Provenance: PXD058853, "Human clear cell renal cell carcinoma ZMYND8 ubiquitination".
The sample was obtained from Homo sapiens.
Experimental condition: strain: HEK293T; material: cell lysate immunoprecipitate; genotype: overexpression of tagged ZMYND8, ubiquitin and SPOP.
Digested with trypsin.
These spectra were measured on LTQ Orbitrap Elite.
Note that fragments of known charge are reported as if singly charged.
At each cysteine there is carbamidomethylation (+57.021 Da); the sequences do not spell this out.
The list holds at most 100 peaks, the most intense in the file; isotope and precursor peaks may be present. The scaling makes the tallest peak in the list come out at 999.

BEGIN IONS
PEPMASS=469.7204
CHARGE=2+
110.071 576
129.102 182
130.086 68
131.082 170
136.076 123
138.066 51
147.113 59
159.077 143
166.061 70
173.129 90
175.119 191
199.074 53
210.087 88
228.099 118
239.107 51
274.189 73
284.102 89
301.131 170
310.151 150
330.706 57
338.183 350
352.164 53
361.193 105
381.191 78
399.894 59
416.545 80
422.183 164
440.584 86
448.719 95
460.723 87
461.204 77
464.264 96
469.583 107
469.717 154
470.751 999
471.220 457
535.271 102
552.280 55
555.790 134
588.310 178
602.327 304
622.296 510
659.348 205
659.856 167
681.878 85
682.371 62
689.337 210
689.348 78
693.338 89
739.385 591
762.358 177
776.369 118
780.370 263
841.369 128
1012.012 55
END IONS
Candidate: GTSASISCR, probability 99%
Modified residues: only the fixed ones | Molecular formula: C35H63N13O15S | Precursor mass error: -2.6 ppm | Cleavage: one end was not made by the enzyme
Annotated peaks: 131.082 [a2]; 159.077 [b2]; 175.119 [y1]; 228.099 [b3-H2O]; 422.183 [y3]; 535.271 [y4]; 622.296 [y5]; 693.338 [y6]; 762.358 [y7-H2O]; 780.370 [y7]